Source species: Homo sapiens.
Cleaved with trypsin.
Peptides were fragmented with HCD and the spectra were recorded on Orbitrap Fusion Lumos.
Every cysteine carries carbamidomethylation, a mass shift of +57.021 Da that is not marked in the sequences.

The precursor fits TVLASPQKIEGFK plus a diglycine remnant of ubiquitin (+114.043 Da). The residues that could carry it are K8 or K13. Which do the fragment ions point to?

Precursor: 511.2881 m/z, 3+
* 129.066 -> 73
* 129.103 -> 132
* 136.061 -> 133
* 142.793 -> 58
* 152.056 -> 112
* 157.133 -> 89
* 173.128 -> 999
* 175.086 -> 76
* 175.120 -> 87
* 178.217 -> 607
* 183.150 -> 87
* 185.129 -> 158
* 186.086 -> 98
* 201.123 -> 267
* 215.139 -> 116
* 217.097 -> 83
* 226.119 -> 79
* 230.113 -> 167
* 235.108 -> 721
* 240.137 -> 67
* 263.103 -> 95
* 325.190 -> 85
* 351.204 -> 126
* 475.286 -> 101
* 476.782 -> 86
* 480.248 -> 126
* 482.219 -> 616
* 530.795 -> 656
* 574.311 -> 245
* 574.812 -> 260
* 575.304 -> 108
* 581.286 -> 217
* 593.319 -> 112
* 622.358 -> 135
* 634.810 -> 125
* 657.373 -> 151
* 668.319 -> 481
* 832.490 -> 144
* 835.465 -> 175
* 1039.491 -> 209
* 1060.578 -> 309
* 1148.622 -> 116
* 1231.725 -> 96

Supporting ion data: y3 at 351.204, y4 at 480.248 and y5 at 593.319. Fit: K8, not K13. Position of the modification: K8. Written out: TVLASPQK(gg)IEGFK.

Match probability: 0.99
Fragment assignments: 351.204 = y3, 480.248 = y4, 593.319 = y5, 835.465 = y6, 1060.578 = y8, 530.795 = y8++, 574.311 = y9++, 201.123 = b2, 129.103 = y1-H2O, 657.373 = y11-H2O++, 173.128 = a2, 574.812 = y9++ isotope